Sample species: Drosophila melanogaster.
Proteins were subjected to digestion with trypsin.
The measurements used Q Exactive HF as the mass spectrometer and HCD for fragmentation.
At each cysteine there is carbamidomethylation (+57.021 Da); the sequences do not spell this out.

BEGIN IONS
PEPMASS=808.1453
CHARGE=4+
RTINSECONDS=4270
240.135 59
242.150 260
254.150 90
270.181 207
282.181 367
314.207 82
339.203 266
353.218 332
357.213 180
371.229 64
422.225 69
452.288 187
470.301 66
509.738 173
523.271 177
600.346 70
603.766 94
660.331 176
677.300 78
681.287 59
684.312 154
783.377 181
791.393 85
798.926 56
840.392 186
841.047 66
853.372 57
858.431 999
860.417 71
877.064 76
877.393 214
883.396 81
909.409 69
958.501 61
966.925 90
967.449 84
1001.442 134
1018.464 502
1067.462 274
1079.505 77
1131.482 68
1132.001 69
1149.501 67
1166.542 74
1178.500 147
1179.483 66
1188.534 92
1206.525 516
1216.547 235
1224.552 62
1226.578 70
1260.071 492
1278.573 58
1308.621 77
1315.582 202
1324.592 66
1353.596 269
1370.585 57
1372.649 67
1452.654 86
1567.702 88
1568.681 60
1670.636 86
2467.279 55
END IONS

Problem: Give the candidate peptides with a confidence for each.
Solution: AVVSLLQSGIEAEHEVDVFGMCPTHTSTSK
Reliability: 99%
Not ruled out: none close

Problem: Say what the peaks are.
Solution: y(4) at 422.23, y(5) at 523.27, y(6) at 660.33, y(8) at 858.43, y(9) at 1018.46, y(9) 2+ at 509.74, y(10) at 1149.50, y(11) at 1206.53, y(11) 2+ at 603.77, y(12) at 1353.60, y(12) 2+ at 677.30, y(13) at 1452.65, y(14) at 1567.70, y(17) 2+ at 966.93, y(20) 2+ at 1131.48, y(22) 2+ at 1216.55, y(23) 2+ at 1260.07, b(3) at 270.18, b(4) at 357.21, b(5) at 470.30, y(9)-NH3 at 1001.44, y(24)-NH3 2+ at 1315.58, b(4)-H2O at 339.20, b(5)-H2O at 452.29, b(23)-NH3 2+ at 1226.58, LQ internal at 242.15, SLL internal at 314.21

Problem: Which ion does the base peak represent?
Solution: Peak at m/z 858.431, assigned y(8): the last 8 residues (PTHTSTSK), charge 1+.